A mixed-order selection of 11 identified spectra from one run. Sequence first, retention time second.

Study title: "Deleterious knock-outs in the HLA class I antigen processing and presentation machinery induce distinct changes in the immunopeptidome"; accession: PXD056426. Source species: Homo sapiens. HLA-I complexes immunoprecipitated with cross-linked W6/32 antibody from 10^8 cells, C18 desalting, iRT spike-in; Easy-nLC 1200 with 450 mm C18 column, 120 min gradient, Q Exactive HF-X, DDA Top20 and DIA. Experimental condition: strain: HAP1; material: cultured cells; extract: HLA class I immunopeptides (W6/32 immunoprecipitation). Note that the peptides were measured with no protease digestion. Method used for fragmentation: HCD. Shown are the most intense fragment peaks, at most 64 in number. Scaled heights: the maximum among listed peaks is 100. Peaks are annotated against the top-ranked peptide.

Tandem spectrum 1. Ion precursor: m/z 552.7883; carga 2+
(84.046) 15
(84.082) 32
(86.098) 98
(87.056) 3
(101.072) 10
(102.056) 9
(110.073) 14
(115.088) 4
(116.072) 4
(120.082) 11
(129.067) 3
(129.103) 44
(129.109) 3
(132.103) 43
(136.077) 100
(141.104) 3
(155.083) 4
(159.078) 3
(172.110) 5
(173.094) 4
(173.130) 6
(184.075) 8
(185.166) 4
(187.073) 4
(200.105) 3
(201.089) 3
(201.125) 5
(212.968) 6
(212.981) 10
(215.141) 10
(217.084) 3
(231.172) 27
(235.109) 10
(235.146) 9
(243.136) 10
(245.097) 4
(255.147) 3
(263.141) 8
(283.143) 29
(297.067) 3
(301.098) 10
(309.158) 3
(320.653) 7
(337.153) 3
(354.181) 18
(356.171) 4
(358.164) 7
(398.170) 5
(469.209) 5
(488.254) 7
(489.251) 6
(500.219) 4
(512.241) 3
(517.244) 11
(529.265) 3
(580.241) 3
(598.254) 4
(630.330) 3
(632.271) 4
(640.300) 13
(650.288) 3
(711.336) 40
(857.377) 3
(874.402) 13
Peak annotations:
- E-H2O immonium, 84.046
- L/I immonium, 86.098
- Q immonium, 101.072
- E immonium, 102.056
- y1, 132.103
- Y immonium, 136.077
- int(PG), 155.083
- int(QA-CO), 172.110
- int(QA), 200.105
- a2, 215.141
- y2, 231.172
- int(AY), 235.109
- int(YV-CO), 235.146
- b2, 243.136
- int(YV), 263.141
- int(PGQ), 283.143
- int(PGQA), 354.181
- b3, 358.164
- int(DPGQ), 398.170
- b5, 512.241
- int(PGQAY), 517.244
- b6, 640.300
- b7, 711.336
- b8-NH3, 857.377
- b8, 874.402
Top candidate: IEDPGQAYVL
Est. probability: 99%
Retention time: 83.2 min

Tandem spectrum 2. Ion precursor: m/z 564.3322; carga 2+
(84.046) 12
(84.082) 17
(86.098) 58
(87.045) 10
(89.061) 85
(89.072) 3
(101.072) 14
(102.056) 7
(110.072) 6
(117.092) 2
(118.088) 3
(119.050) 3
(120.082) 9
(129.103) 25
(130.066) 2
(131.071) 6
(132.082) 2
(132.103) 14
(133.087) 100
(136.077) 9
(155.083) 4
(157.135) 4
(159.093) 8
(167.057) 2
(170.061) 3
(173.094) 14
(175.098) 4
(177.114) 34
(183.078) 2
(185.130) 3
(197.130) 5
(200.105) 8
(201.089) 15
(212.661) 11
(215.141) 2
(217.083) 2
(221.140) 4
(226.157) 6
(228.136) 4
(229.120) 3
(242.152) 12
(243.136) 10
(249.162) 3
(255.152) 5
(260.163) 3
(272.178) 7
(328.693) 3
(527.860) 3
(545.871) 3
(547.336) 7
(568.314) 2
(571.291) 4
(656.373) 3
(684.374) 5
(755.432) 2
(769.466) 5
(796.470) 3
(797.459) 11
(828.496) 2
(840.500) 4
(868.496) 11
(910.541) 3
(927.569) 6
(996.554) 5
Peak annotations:
- E-H2O immonium, 84.046
- L/I immonium, 86.098
- Q immonium, 101.072
- E immonium, 102.056
- y1, 132.103
- a2, 173.094
- b2-H2O, 183.078
- b2, 201.089
- y2-H2O, 242.152
- y2-NH3, 243.136
- y2, 260.163
- b5, 571.291
- a6, 656.373
- b6, 684.374
- a7, 769.466
- b7, 797.459
- y7, 828.496
- a8, 840.500
- b8, 868.496
- y8-NH3, 910.541
- y8, 927.569
- b9, 996.554
Top candidate: AEVDRIIAQL
Est. probability: 99%
Retention time: 88.4 min

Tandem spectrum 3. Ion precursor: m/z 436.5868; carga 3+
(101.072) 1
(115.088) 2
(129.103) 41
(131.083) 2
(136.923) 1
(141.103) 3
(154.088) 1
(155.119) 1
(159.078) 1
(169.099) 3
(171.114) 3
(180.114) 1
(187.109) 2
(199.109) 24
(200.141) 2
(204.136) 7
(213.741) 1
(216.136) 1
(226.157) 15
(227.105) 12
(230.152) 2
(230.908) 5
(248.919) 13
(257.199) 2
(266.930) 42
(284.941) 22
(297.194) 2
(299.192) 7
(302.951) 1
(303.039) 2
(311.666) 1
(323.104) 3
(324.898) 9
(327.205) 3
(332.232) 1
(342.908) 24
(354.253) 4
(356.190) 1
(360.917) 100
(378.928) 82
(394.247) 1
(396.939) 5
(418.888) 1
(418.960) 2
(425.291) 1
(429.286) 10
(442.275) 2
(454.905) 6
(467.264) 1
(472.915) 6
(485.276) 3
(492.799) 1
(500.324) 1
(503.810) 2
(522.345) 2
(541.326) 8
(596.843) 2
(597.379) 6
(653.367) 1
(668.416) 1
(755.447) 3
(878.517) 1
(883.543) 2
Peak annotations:
- y2-NH3, 187.109
- a2, 199.109
- y2, 204.136
- b2, 227.105
- y6(2+), 299.192
- b6-H2O(2+), 311.666
- y3, 332.232
- b7(2+), 356.190
- y4, 429.286
- y9(2+), 442.275
- y10(2+), 492.799
- y5, 500.324
- y11(2+), 541.326
- y12-H2O(2+), 596.843
- y6, 597.379
- y7, 668.416
- y8, 755.447
- y9, 883.543
Top candidate: PEPTKSAPAPKKG
Est. probability: 99%
Retention time: 16.7 min

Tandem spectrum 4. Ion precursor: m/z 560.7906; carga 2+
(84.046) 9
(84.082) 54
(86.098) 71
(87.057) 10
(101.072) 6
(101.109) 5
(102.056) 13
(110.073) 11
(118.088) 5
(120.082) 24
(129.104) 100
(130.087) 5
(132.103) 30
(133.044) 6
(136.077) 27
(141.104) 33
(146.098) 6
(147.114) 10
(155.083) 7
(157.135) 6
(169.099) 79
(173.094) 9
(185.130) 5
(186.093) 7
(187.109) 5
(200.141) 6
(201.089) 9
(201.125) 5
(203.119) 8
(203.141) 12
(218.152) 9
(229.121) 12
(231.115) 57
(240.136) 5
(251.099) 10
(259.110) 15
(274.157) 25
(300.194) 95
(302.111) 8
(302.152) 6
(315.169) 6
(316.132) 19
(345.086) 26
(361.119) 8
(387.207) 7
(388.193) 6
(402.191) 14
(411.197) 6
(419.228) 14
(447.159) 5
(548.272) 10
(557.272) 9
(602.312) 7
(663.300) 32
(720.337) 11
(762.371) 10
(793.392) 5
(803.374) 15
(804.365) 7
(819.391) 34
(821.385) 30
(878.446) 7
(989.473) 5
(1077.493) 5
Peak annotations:
- E-H2O immonium, 84.046
- K-NH3 immonium, 84.082
- L/I immonium, 86.098
- N immonium, 87.057
- a1, 101.109
- E immonium, 102.056
- y1, 132.103
- Y immonium, 136.077
- y2-H2O, 185.130
- int(AGG), 186.093
- y2, 203.141
- b2-H2O, 240.136
- y3, 300.194
- b8-H2O(2+), 402.191
- b8(2+), 411.197
- b6, 557.272
- b7, 720.337
- a8, 793.392
- b8-H2O, 803.374
- b8-NH3, 804.365
- b8, 821.385
- b10, 989.473
Top candidate: KEAGGNYTPAL
Est. probability: 99%
Retention time: 52.2 min

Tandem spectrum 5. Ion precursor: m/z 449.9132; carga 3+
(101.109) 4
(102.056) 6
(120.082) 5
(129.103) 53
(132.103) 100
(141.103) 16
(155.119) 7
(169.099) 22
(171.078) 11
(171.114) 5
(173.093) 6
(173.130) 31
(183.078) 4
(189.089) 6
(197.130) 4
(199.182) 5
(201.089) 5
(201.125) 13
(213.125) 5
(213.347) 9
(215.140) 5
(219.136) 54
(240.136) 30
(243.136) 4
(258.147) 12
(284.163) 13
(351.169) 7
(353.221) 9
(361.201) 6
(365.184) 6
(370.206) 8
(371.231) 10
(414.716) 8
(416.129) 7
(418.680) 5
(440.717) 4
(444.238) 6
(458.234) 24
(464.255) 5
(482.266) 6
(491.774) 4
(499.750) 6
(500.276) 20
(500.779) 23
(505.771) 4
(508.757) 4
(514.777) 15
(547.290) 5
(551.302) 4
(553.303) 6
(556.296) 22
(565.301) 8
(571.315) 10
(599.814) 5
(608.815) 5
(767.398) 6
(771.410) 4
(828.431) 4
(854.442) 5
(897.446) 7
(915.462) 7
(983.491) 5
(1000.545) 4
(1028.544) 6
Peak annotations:
- a1, 101.109
- E immonium, 102.056
- y1, 132.103
- int(TS-H2O), 171.078
- int(EA-CO), 173.093
- int(EA-H2O), 183.078
- int(TS), 189.089
- int(LT-H2O), 197.130
- int(EA), 201.089
- y2-H2O, 201.125
- int(LT), 215.140
- y2, 219.136
- b2-H2O, 240.136
- b2, 258.147
- b6(2+), 365.184
- b7(2+), 414.716
- precursor-NH3(3+), 444.238
- b4, 458.234
- b9-H2O(2+), 505.771
- b9(2+), 514.777
- b10-H2O(2+), 556.296
- b10(2+), 565.301
- b11-H2O(2+), 599.814
- b11(2+), 608.815
- b7, 828.431
- b8-H2O, 897.446
- b8, 915.462
- a9, 1000.545
- b9, 1028.544
Top candidate: KEAERDVSLTSL
Est. probability: 99%
Retention time: 56.5 min

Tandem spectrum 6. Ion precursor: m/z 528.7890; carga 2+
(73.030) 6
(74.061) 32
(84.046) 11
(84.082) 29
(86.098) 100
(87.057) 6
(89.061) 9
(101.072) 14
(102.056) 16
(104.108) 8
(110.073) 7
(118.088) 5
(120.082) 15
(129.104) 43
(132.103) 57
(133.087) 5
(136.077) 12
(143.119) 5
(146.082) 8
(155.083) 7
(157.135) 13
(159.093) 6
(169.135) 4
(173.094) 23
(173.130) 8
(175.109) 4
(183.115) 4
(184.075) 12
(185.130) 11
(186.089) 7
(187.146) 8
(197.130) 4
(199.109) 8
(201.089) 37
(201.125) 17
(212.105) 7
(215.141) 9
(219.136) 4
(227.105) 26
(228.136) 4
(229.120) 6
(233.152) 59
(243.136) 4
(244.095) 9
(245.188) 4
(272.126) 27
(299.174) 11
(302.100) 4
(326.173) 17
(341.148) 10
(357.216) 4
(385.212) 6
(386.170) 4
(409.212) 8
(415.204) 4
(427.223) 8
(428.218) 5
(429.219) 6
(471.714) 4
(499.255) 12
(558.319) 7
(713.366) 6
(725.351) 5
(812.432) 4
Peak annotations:
- T immonium, 74.061
- E-H2O immonium, 84.046
- L/I immonium, 86.098
- N immonium, 87.057
- E immonium, 102.056
- y1, 132.103
- int(AL-CO), 157.135
- a2, 173.094
- int(VT-CO), 173.130
- int(VT-H2O), 183.115
- int(AL), 185.130
- int(PE-CO), 199.109
- b2, 201.089
- int(VT), 201.125
- int(NP), 212.105
- y2-H2O, 215.141
- int(PE), 227.105
- int(LN), 228.136
- int(EV), 229.120
- y2, 233.152
- b3, 272.126
- int(ALN), 299.174
- int(PEV), 326.173
- int(NPE), 341.148
- a4, 357.216
- b4, 385.212
- int(PEVT), 427.223
- int(EALN), 428.218
- b5, 499.255
- y5, 558.319
- b7, 725.351
Top candidate: AEALNPEVTL
Est. probability: 99%
Retention time: 86.3 min

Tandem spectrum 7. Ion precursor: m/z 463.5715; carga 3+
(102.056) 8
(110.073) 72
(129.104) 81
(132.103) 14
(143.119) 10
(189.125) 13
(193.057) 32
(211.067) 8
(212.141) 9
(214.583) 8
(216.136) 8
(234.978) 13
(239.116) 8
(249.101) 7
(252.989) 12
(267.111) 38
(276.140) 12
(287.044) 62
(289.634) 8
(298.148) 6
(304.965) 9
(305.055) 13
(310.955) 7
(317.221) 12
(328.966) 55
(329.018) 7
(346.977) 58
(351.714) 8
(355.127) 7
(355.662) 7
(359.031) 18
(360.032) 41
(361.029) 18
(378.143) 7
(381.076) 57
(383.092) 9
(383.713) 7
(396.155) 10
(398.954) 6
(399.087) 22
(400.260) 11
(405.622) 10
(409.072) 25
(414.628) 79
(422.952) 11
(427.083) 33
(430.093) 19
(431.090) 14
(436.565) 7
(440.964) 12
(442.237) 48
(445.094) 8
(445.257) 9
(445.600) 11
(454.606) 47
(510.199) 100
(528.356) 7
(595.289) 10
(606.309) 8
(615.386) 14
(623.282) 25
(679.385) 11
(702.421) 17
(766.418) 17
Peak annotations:
- E immonium, 102.056
- H immonium, 110.073
- y1, 132.103
- y2, 189.125
- a2, 239.116
- b2-H2O, 249.101
- b2, 267.111
- y3, 317.221
- y7-CH4SO(2+), 351.714
- b6(2+), 355.662
- b3-H2O, 378.143
- y7(2+), 383.713
- b3, 396.155
- y4-CH4SO, 400.260
- precursor-CH4SO(3+), 442.237
- b4, 510.199
- y5-CH4SO, 528.356
- a5, 595.289
- y6-CH4SO, 615.386
- b5, 623.282
- y6, 679.385
- y7-CH4SO, 702.421
- y7, 766.418
Top candidate: HEENISSKM[Oxidation]KGL
Est. probability: 99%
Retention time: 25.0 min

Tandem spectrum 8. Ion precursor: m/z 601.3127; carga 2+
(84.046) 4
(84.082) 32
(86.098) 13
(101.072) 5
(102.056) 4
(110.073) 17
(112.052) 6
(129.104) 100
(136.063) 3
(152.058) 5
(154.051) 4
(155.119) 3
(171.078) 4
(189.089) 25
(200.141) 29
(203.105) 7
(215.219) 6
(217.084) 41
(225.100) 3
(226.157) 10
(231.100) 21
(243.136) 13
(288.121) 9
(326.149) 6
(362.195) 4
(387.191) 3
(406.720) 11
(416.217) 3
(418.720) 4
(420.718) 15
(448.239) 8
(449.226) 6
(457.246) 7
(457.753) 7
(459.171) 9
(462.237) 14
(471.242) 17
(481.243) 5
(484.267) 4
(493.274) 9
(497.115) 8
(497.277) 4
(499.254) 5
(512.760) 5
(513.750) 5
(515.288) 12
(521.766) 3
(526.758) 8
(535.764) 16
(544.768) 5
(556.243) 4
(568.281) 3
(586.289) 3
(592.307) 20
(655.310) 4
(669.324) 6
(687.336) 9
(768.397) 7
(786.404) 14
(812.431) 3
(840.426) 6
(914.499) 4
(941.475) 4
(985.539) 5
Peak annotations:
- E-H2O immonium, 84.046
- K-NH3 immonium, 84.082
- L/I immonium, 86.098
- E immonium, 102.056
- H immonium, 110.073
- a2, 189.089
- int(AK), 200.141
- int(TE-CO), 203.105
- b2, 217.084
- int(SH), 225.100
- int(TE), 231.100
- y2-H2O, 243.136
- b3, 288.121
- int(TSH), 326.149
- y3, 362.195
- b4, 416.217
- b8(2+), 420.718
- y8(2+), 457.753
- b9-H2O(2+), 462.237
- b9(2+), 471.242
- y4-H2O, 481.243
- y9-H2O(2+), 484.267
- y9(2+), 493.274
- b5-H2O, 497.277
- y4, 499.254
- b5, 515.288
- b10-H2O(2+), 526.758
- b10(2+), 535.764
- y5-H2O, 568.281
- y5, 586.289
- precursor-H2O(2+), 592.307
- y6-H2O, 669.324
- y6, 687.336
- y7-H2O, 768.397
- y7, 786.404
- a8, 812.431
- b8, 840.426
- y8, 914.499
- b9, 941.475
- y9, 985.539
Top candidate: SEAKVTSHTEL
Est. probability: 99%
Retention time: 31.6 min

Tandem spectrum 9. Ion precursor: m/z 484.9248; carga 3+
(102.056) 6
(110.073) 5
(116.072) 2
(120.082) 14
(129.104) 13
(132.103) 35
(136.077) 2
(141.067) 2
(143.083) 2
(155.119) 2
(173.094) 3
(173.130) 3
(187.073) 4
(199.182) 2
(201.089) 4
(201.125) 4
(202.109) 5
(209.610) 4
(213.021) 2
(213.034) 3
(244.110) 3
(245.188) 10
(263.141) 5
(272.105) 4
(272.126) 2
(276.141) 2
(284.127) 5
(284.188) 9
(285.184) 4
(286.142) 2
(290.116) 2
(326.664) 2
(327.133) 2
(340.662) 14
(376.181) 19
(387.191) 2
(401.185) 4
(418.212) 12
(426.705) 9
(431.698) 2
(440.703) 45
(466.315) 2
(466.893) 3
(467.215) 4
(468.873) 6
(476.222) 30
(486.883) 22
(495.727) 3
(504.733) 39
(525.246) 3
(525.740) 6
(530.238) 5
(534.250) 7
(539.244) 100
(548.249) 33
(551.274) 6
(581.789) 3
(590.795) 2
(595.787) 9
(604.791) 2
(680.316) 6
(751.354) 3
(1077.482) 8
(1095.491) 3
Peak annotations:
- E immonium, 102.056
- H immonium, 110.073
- y1, 132.103
- int(EA-CO), 173.094
- int(SL-CO), 173.130
- int(EA), 201.089
- int(SL), 201.125
- y2, 245.188
- int(AEA), 272.126
- b5(2+), 276.141
- b6(2+), 340.662
- b7(2+), 376.181
- b8-H2O(2+), 431.698
- b8(2+), 440.703
- b9-H2O(2+), 467.215
- b9(2+), 476.222
- b10-H2O(2+), 495.727
- b10(2+), 504.733
- b5-NH3, 534.250
- b11-H2O(2+), 539.244
- b11(2+), 548.249
- b5, 551.274
- b12-H2O(2+), 595.787
- b12(2+), 604.791
- b6, 680.316
- b7, 751.354
- b11-H2O, 1077.482
- b11, 1095.491
Top candidate: REAGHEAEAGSLLL
Est. probability: 99%
Retention time: 61.9 min

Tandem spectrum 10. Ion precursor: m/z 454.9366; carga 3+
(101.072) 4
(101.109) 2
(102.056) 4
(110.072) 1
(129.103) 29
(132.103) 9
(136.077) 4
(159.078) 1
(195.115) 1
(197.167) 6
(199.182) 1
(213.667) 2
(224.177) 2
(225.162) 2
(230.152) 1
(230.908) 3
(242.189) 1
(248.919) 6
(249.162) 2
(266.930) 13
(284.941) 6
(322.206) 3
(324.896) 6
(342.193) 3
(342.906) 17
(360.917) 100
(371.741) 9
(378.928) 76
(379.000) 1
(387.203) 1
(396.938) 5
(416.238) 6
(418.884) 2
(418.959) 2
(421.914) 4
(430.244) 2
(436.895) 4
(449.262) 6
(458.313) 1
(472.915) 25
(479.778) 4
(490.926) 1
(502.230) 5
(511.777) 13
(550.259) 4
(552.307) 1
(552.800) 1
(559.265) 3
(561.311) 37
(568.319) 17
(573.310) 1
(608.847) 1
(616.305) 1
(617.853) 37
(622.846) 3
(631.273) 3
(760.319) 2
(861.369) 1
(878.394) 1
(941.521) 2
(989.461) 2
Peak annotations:
- Q immonium, 101.072
- a1, 101.109
- E immonium, 102.056
- Y immonium, 136.077
- b2-H2O, 224.177
- b2-NH3, 225.162
- b2, 242.189
- y6(2+), 371.741
- precursor-NH3(3+), 449.262
- y4, 458.313
- y8(2+), 479.778
- y9-H2O(2+), 552.307
- y9-NH3(2+), 552.800
- y9(2+), 561.311
- y10-H2O(2+), 608.847
- y10(2+), 617.853
- y8-NH3, 941.521
Top candidate: KLYSEQRAIRV
Est. probability: 99%
Retention time: 41.4 min

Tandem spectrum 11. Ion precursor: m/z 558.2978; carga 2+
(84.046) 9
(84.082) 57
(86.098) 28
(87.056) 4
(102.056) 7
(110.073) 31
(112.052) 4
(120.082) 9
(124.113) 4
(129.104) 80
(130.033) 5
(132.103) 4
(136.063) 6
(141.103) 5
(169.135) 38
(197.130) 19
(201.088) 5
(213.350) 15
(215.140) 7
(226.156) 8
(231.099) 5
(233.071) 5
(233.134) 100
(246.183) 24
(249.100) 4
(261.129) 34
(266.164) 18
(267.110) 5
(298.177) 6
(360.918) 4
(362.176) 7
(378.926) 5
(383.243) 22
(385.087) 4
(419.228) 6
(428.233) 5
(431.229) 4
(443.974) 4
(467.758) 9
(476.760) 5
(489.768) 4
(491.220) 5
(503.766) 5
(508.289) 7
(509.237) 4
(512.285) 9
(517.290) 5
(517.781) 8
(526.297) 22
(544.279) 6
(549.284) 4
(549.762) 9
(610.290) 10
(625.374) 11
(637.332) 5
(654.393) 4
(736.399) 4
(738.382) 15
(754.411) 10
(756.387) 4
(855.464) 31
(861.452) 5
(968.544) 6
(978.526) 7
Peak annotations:
- E-H2O immonium, 84.046
- K-NH3 immonium, 84.082
- L/I immonium, 86.098
- E immonium, 102.056
- H immonium, 110.073
- b2-CH4SO, 197.130
- int(LT), 215.140
- int(TE), 231.099
- a2, 233.134
- y2, 246.183
- int(EH-H2O), 249.100
- b2, 261.129
- int(HK), 266.164
- int(EH), 267.110
- b3-CH4SO, 298.177
- b3, 362.176
- y3, 383.243
- y7-H2O(2+), 419.228
- y7(2+), 428.233
- b4, 491.220
- int(IEHK), 508.289
- int(EIEH), 509.237
- y4, 512.285
- precursor-CH4SO(2+), 526.297
- precursor-H2O(2+), 549.284
- y5, 625.374
- y6-H2O, 736.399
- y6, 754.411
- y7, 855.464
- y8, 968.544
Top candidate: M[Oxidation]LTEIEHKV
Est. probability: 99%
Retention time: 42.1 min